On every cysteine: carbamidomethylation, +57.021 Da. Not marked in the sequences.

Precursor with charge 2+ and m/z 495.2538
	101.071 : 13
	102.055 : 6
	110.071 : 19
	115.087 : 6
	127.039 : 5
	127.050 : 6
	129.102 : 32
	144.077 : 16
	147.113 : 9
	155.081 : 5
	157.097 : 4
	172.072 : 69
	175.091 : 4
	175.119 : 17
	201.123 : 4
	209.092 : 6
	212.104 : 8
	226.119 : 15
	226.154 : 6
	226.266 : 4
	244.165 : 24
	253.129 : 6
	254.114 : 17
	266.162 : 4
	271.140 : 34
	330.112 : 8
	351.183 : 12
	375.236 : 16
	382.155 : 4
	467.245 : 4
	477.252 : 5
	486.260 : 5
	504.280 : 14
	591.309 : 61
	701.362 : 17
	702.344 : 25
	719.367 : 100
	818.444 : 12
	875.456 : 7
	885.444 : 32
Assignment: NGVQSESLR (prob. 99%)
Modifications: none
Formula: C39H68N14O16
Error: -0.7 ppm
Bond coverage: 7 of 8
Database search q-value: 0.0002
Residues whose order the peaks leave open: S7-L8
Fragment assignments:
  175.119 y1
  375.236 y3
  504.280 y4
  591.309 y5
  719.367 y6
  818.444 y7
  875.456 y8
  172.072 b2
  271.140 b3
  701.362 y6-H2O
  702.344 y6-NH3
  351.183 y6-H2O++
  253.129 b3-H2O
  254.114 b3-NH3
  144.077 a2
  129.102 int(GV-CO)
  157.097 int(GV)
  201.123 int(SL)
  101.071 Imm-Q
  102.055 Imm-E

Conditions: Digestion of the proteins employed trypsin. The mass spectrometer was Orbitrap Exploris 480.